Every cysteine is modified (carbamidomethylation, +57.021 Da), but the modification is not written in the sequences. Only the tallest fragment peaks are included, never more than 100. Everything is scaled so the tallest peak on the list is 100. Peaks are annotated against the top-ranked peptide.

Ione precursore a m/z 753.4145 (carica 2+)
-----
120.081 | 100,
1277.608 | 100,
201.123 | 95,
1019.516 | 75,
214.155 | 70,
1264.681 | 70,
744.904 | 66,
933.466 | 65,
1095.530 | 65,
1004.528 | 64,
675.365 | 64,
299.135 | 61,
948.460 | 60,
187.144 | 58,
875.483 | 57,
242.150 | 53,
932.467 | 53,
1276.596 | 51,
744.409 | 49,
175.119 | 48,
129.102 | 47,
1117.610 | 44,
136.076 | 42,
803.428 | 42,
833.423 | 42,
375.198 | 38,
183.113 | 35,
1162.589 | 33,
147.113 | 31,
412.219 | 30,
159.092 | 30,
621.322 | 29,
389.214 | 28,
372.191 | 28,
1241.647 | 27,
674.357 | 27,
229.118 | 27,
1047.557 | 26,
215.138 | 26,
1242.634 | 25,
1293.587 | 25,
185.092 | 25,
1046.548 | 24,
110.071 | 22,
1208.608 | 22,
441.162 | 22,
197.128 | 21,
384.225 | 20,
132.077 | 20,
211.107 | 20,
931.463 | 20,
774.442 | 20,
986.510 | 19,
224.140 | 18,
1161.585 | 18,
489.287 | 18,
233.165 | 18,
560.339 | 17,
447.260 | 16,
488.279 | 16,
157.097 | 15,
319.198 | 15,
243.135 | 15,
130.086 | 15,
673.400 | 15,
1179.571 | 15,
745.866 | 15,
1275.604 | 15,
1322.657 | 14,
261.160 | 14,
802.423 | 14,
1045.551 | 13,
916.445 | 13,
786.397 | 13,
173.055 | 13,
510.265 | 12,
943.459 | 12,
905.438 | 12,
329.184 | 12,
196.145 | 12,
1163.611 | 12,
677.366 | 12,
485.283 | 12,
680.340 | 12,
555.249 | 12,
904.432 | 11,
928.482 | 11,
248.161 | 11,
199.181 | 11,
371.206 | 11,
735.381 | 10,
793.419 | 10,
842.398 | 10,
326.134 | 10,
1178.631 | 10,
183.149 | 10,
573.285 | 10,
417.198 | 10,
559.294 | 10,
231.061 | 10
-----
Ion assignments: 147.113 (y1) | 248.161 (y2) | 319.198 (y3) | 447.260 (y4) | 560.339 (y5) | 675.365 (y6) | 774.442 (y7) | 875.483 (y8) | 1004.528 (y9) | 1117.610 (y10) | 1264.681 (y11) | 242.150 (b2) | 389.214 (b3) | 129.102 (y1-H2O) | 130.086 (y1-NH3) | 329.184 (y6-H2O++) | 986.510 (y9-H2O) | 224.140 (b2-H2O) | 371.206 (b3-H2O) | 372.191 (b3-NH3) | 928.482 (b8-H2O) | 1241.647 (b11-NH3) | 214.155 (a2) | 744.409 (parent-H2O++) | 744.904 (parent-NH3++) | 120.081 (imm F)
Call: QLFLETVDLQATK (99%)
Formula: C68H112N16O22
Mass error: +0.5 ppm
Matched intensity: 34%
Backbone bonds with an ion: 11 of 12
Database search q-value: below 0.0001
Neutral mass: 1504.814 Da

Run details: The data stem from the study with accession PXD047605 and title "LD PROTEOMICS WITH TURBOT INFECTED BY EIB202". Derived from Scophthalmus maximus. Sample conditions: material: liver lipid droplets; time: 48 hours post-injection; treatment: PBS injection (control). The peptides come from proteins digested with trypsin. The instrument in this experiment was Q Exactive HF; ions were fragmented by HCD.